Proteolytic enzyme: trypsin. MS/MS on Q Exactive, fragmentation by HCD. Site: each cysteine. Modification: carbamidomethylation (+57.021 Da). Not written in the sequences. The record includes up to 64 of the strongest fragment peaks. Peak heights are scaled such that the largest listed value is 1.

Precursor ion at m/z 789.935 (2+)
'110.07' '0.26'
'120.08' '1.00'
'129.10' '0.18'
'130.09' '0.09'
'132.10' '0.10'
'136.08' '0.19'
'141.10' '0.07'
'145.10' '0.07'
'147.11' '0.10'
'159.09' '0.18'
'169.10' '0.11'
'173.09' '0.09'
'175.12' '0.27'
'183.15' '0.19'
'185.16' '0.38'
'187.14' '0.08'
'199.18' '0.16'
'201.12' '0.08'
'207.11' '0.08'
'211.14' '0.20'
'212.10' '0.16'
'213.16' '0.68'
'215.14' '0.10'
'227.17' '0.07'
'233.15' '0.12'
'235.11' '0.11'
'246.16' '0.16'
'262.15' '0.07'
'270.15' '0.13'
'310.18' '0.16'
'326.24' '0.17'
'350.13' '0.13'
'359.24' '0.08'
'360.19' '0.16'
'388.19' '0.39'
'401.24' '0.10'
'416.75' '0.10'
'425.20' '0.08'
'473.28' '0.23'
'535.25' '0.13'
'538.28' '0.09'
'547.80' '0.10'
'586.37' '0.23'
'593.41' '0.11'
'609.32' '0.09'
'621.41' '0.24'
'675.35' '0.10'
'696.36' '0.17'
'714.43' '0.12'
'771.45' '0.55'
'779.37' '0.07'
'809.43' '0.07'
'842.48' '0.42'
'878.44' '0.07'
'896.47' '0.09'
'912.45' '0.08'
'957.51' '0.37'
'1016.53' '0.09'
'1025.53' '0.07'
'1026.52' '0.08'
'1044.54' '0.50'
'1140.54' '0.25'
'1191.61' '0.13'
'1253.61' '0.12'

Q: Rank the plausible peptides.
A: VLLLDESLSALDYK
Conf.: 99%
Close rivals: none close

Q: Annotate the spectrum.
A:
129.10 → y1-H2O
130.09 → y1-NH3
136.08 → immonium Y
147.11 → y1
185.16 → a2
213.16 → b2
310.18 → y2
326.24 → b3
425.20 → y3
538.28 → y4
609.32 → y5
675.35 → y12-NH3++
696.36 → y6
809.43 → y7
896.47 → y8
1025.53 → y9
1026.52 → y9 13C
1140.54 → y10
1253.61 → y11

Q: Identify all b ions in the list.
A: b2 and b3.

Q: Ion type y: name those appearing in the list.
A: y1, y2, y3, y4, y5, y6, y7, y8, y9, y10 and y11.

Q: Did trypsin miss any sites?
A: No.